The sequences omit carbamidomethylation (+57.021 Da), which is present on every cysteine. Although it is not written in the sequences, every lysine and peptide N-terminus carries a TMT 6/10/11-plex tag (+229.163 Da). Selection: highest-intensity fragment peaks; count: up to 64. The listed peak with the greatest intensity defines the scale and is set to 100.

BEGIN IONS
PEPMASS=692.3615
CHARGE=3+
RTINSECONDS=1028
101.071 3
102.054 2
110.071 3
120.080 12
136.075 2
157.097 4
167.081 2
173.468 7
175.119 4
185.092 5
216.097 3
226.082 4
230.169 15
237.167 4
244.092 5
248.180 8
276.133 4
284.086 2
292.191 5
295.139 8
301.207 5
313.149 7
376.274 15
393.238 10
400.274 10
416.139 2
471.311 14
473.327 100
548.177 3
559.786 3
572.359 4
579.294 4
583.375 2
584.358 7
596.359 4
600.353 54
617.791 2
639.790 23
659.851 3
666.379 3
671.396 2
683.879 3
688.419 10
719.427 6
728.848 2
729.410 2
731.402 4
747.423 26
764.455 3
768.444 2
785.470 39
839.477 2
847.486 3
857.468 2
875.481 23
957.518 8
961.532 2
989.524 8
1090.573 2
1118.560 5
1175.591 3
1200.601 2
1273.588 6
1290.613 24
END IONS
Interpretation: AVAEFQNEGDPSQPK - 99%
Modified residues: only the fixed ones
Elemental formula: C85[13C]8H145N21[15N]2O30
Calculated mass: 2074.0737 Da
Share of listed intensity explained: 85%
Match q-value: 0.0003
From protein: UBA domain-containing protein (CTHT_0065230, G0SG67)
Species: Chaetomium thermophilum
Neutral mass: 2074.063 Da
Residues whose order the peaks leave open: S12-Q13
Ions assigned:
imm. Q: 101.07
imm. E: 102.05
imm. F: 120.08
int PS-CO: 157.10
int PS-H2O: 167.08
int PS: 185.09
int SQ: 216.10
int NE-H2O: 226.08
tag ion: 230.17
y2(2+): 237.17
int NE: 244.09
int FQ: 276.13
int PSQ-H2O: 295.14
b1: 301.21
int PSQ: 313.15
y1: 376.27
y5(2+): 393.24
b2: 400.27
int NEGD: 416.14
b3: 471.31
y2: 473.33
a4: 572.36
y3-H2O: 583.38
y3-NH3: 584.36
b4: 600.35
y4-NH3: 671.40
y4: 688.42
a5: 719.43
b5-H2O: 729.41
b5: 747.42
y5-NH3: 768.44
y5: 785.47
a6: 847.49
b6-H2O: 857.47
b6: 875.48
y7: 957.52
a7: 961.53
b7: 989.52
a8: 1090.57
b8: 1118.56
b9: 1175.59
y9: 1200.60
b10-NH3: 1273.59
b10: 1290.61

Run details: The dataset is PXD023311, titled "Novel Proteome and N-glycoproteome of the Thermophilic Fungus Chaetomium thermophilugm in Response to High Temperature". This one is from Thermochaetoides thermophila. Sample conditions: strain: CGMCC 3.17990; material: mycelium; medium: CCM medium; time: 3 days growth; temperature: 30, 50 and 55 °C mixed in one TMT set; fraction: 6. Proteolysis was carried out with trypsin. Instrument: Q Exactive Plus, HCD.